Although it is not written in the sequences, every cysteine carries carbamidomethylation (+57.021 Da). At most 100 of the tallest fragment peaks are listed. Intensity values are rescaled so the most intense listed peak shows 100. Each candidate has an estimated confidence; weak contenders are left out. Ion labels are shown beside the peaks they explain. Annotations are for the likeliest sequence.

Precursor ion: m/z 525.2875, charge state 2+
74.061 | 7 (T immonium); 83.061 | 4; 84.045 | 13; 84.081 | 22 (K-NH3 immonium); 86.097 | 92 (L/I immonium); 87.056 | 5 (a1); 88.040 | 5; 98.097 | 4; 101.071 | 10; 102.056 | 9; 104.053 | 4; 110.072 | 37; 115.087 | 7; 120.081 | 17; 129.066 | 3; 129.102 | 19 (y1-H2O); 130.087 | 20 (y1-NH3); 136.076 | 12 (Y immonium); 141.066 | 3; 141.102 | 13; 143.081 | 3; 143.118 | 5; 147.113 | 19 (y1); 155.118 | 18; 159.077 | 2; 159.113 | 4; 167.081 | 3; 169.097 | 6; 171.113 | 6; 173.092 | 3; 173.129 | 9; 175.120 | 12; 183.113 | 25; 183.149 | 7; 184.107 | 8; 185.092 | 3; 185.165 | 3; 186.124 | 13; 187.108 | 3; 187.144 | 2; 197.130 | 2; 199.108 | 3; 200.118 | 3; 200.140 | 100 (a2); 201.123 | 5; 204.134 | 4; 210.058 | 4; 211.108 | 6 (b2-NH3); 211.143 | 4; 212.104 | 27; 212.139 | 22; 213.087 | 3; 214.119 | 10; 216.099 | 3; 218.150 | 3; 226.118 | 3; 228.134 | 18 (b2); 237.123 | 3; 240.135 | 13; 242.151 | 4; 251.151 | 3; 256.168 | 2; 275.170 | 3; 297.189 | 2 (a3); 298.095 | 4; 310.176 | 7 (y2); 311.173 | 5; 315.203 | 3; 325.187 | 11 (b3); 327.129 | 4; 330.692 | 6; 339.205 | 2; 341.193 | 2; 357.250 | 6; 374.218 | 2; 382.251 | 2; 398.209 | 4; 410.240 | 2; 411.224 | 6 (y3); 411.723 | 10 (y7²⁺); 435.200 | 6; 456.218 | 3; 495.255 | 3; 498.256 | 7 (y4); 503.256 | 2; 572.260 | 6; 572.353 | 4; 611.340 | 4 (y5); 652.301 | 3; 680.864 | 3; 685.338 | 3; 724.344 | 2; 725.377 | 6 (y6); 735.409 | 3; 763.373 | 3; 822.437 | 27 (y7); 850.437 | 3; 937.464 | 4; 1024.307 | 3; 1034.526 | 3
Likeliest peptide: NIPNLSTYK
Est. probability: 99%
Close rivals: none in contention
Molecular formula: C47H76N12O15; Calculated mass: 1048.5553 Da; Error: +4.9 ppm; Matched intensity: 45%; Bond coverage: 7 of 8; Organism: Caenorhabditis elegans; Neutral mass: 1048.560 Da

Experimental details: Organisms in this study: Caenorhabditis elegans and Homo sapiens. Proteins were subjected to digestion with trypsin. The peptide ions were fragmented by HCD; the mass spectrometer was Q Exactive HF.